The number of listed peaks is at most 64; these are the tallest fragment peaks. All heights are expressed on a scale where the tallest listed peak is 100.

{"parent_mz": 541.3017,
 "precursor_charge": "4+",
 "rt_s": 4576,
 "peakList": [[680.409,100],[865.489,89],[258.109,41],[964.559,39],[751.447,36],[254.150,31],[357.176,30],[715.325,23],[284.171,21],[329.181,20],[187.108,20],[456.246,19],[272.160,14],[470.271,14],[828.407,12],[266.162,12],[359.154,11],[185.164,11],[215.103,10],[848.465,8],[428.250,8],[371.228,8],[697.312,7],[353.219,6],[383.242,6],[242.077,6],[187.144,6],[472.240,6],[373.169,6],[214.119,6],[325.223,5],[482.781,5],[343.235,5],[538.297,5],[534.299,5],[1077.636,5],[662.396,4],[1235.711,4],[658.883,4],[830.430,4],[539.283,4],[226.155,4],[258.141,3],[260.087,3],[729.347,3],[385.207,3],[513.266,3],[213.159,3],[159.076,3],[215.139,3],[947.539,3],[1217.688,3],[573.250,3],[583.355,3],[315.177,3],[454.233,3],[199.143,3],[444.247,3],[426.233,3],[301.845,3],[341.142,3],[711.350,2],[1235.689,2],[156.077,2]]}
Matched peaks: 284.171 = y2 +HK; 383.242 = y3 +V; 470.271 = y4 +S; 583.355 = y5 +L; 680.409 = y6 +P; 751.447 = y7 +A; 865.489 = y8 +N; 964.559 = y9 +V; 482.781 = y9(2+); 1077.636 = y10 +L; 1235.711 = y12 +GT; 258.109 = b3 +AAD; 357.176 = b4 +V; 456.246 = b5 +V; 513.266 = b6 +G; 715.325 = b8 +SD; 828.407 = b9 +L; 266.162 = y2-18; 662.396 = y6-18; 848.465 = y8-17; 947.539 = y9-17; 1217.688 = y12-18; 658.883 = y13-18(2+); 697.312 = b8-18; 329.181 = a4; 428.250 = a5; 159.076 = int(GT); 185.164 = int(LV-28); 187.108 = int(SV); 187.144 = int(TL-28); 199.143 = int(VV); 213.159 = int(LV); 214.119 = int(VN); 215.103 = int(DV); 215.139 = int(TL); 242.077 = int(GSD-18); 254.150 = int(GTL-18); 260.087 = int(GSD); 272.160 = int(GTL); 359.154 = int(VGSD); 371.228 = int(LVGT); 373.169 = int(GSDL); 385.207 = int(ADVV); 534.299 = int(PLSVH)
Call: AADVVGSDLVGTLVNAPLSVHK
Conf.: near certain, 99%
Modifications: none; Theoretical neutral mass: 2161.1743 Da; Explained intensity: 90%; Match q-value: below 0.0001; From protein: leucine--tRNA ligase (SMACR_08166, A0A8S8ZKG9); Location: 391-412; Organism: Sordaria macrospora; Precursor neutral mass: 2161.178 Da

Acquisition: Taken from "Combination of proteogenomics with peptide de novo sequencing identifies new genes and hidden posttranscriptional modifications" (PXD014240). Sample species: Sordaria macrospora. Experimental condition: strain: R19027 (wild type); genotype: wild type; genome: PRJNA391581; material: mycelium; time: 7 days; medium: BMM liquid medium; method: trypsin digestion, pH 8. Proteins were proteolysed with trypsin.